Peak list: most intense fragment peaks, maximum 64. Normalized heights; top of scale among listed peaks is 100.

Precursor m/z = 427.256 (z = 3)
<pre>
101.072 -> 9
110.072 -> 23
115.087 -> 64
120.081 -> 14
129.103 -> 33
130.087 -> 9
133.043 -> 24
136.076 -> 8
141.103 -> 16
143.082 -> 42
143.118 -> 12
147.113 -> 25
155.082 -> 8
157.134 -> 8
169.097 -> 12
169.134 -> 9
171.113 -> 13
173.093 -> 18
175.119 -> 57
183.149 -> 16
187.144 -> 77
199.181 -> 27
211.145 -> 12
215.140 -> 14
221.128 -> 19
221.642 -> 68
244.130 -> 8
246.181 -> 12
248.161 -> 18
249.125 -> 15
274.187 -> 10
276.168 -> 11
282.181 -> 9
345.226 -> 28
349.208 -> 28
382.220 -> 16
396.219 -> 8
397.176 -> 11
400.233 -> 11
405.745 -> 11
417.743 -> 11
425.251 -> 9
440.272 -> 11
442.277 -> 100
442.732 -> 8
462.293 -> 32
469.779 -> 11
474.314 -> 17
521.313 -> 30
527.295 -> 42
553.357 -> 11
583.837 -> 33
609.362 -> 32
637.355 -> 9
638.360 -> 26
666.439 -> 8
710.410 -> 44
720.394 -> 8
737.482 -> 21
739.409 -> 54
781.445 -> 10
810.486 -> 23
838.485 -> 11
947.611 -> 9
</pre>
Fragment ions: 175.119 (y1 +R), 274.187 (y2 +V), 345.226 (y3 +A), 442.277 (y4 +P), 221.642 (y4(2+)), 469.779 (y9(2+)), 527.295 (y10(2+) +D), 583.837 (y11(2+) +L), 739.409 (b7), 838.485 (b8 +V), 425.251 (y4-NH3), 199.181 (a2), 810.486 (a8), 521.313 (int. PGVPAV)
Sequence: LLDRSPGVPAVR
Estimated confidence: almost certain, 99%
Could also be: none found
Molecular formula: C56H98N18O16
Explained intensity: 36%
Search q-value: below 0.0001
Protein match: Methyltransferase type 11 domain-containing protein (FRAAL0970, Q0RS29)
Residues: 71-82
Species: Frankia alni
Order not shown by the fragments: R4-G7
Likely interfering peptide: AATFLTTK (2+), giving 143.082 (b2), 147.113 (y1), 244.130 (b3), 248.161 (y2), 349.208 (y3), 462.293 (y4), 609.362 (y5), 710.410 (y6), 781.445 (y7)

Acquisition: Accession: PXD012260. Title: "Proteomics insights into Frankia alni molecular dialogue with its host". The sample was prepared from Frankia alni ACN14a. Sample details: strain: ACN14a. The proteins underwent trypsin digestion. Instrument of acquisition: Q Exactive.